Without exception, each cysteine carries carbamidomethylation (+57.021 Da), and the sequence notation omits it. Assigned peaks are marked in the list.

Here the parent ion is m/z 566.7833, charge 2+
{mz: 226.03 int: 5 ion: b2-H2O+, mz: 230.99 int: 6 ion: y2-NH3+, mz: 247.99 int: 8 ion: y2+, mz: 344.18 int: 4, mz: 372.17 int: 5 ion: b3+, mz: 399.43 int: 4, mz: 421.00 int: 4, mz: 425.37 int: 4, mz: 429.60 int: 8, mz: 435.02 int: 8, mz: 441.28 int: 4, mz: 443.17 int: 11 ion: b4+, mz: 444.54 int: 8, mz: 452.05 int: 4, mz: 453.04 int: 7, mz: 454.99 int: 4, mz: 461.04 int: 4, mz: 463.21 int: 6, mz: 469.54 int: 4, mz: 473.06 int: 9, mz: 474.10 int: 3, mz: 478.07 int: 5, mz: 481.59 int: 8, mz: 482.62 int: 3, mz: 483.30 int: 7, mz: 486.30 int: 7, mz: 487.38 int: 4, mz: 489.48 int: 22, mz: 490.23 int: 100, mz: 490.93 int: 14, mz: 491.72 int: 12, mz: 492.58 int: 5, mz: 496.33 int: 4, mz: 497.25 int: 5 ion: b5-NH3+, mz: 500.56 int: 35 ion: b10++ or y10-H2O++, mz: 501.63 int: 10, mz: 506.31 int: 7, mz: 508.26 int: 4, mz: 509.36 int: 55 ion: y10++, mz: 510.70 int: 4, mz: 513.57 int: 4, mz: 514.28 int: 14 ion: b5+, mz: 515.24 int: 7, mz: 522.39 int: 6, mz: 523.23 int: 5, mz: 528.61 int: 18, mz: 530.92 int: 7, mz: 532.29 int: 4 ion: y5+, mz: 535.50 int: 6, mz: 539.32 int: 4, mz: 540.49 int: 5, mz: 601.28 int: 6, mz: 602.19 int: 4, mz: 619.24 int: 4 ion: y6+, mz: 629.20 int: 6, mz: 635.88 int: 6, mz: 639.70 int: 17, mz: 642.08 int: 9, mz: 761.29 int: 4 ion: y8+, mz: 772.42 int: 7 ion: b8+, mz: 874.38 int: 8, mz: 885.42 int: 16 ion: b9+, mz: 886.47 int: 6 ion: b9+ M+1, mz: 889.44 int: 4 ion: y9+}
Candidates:
- DKKAASGNIND [secure]
Chemical formula: C45H77N15O19
Monoisotopic mass: 1131.5520 Da
Precursor mass error: +0.0 ppm
Matched intensity: 31%
Bond coverage: 8 of 10
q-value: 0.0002
From protein: Zuotin (zuo1, Q9Y7I8)
Taxon: Schizosaccharomyces pombe
Order taken from the database: G7-N8, N10-D11

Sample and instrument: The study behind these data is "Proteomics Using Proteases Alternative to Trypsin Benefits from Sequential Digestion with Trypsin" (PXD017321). Organism(s): Schizosaccharomyces pombe OY26. Experimental condition: strain: oy26; material: whole cell lysate; extract: in-gel digest with AspN. For digestion, Asp-N was used. Instrument = LTQ Orbitrap Elite; fragmentation = CID. Expect fragment mass errors of up to 0.5 m/z.